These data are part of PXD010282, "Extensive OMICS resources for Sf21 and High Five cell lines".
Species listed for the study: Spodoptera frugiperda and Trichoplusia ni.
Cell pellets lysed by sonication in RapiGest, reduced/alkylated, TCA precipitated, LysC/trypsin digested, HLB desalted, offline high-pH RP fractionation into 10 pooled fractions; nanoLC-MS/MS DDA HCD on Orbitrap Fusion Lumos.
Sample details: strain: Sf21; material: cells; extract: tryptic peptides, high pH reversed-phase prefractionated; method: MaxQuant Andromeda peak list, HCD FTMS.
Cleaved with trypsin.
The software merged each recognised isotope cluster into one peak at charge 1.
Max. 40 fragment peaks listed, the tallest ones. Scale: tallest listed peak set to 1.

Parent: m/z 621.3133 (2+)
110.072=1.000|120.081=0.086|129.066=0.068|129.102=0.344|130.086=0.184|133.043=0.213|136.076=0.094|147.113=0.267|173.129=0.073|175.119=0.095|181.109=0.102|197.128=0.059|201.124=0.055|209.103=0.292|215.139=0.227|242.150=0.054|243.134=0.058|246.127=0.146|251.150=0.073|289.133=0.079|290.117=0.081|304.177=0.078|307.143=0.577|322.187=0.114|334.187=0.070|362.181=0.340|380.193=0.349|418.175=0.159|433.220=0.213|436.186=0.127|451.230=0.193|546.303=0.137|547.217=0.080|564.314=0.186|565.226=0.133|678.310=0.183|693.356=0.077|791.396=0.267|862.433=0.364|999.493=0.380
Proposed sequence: ELHALLEEC[+57.0215]K, probability 99%
Elemental formula: C53H88N14O18S | Calculated mass: 1240.6122 Da | Precursor mass error: -0.1 ppm | Explained intensity: 88% | Cleavages seen: 8 of 9
Marked peaks: 110.072 H immonium; 129.102 y1-H2O; 130.086 y1-NH3; 133.043 C(cam) immonium; 147.113 y1; 181.109 internal HA-CO; 209.103 internal HA; 215.139 a2; 243.134 b2; 251.150 internal LH; 289.133 y2-H2O; 290.117 y2-NH3; 307.143 y2; 322.187 internal LHA; 362.181 b3-H2O; 380.193 b3; 418.175 y3-H2O; 433.220 b4-H2O; 436.186 y3; 451.230 b4; 546.303 b5-H2O; 547.217 y4-H2O; 564.314 b5; 565.226 y4; 678.310 y5; 791.396 y6; 862.433 y7; 999.493 y8